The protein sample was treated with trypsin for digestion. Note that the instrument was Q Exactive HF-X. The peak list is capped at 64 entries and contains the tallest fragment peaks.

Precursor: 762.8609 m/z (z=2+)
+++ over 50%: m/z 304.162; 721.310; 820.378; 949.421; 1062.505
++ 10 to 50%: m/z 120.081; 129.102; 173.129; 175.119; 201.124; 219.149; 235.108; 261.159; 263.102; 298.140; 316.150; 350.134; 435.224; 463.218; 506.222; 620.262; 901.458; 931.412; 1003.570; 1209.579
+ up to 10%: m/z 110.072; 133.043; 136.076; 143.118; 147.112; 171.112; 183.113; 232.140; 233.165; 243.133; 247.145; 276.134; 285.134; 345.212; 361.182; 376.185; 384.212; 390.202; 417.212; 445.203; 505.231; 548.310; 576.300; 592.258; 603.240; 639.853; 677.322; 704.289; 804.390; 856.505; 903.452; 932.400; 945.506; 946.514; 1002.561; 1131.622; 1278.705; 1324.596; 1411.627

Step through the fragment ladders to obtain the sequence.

Precursor (2+) at m/z 762.8609: neutral mass 1523.707 Da.

y ions: C-terminus first, starting mass water plus a proton (19.018):
y1 175.119: +156.101 = R
y2 304.162: +129.043 = E
y4 506.222: +202.060 = a gap that could be A + M, or D + S
y5 620.262: +114.040 = N
y6 721.310: +101.048 = T
y7 820.378: +99.068 = V
y8 949.421: +129.043 = a gap consistent with E
y9 1062.505: +113.084 = L/I
y10 1209.579: +147.074 = F
y11 1324.596: +115.017 = D
y12 1411.627: +87.031 = S
Last y ion to whole peptide (MH+): 113.09 = L/I

Here is the b series, read from the N-terminus and starting from a proton (1.007):
b2 201.124: +200.117 = a gap that could be L/I + S, or T + V
b3 316.150: +115.026 = D
b4 463.218: +147.068 = F
b5 576.300: +113.082 = L/I

Putting the steps together: LSDFL[gap 129.043]VTN[gap 202.060]ER. This is not a full sequence. Leu and Ile weigh the same, so both are written L.

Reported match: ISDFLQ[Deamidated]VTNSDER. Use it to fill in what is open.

129.043 Da is Q[Deamidated], whose residues add up to 129.043.
202.060 Da is SD, whose residues add up to 202.059.
Whole peptide: calculated 1523.710 Da, measured 1523.707.

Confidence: 99%
Fragment annotation:
  949.421 y8
  721.310 y6
  820.378 y7
  304.162 y2
  1062.505 y9
  316.150 b3
  120.081 imm(F)
  350.134 internal SDF
  435.224 a4
  175.119 y1
  298.140 b3-H2O
  620.262 y5
  463.218 b4
  201.124 b2
  235.108 internal DF-CO
  263.102 internal DF
  173.129 a2
  1209.579 y10
  931.412 y8-H2O
  506.222 y4
  261.159 internal FL
  1324.596 y11
  932.400 y8-NH3
  233.165 internal FL-CO
  376.185 internal DFL
  243.133 internal LQ[Deamidated]
  548.310 a5
  445.203 b4-H2O
  1411.627 y12
  183.113 b2-H2O
  390.202 internal FLQ[Deamidated]
  603.240 y5-NH3
  704.289 y6-NH3
  505.231 internal DFLQ[Deamidated]
  576.300 b5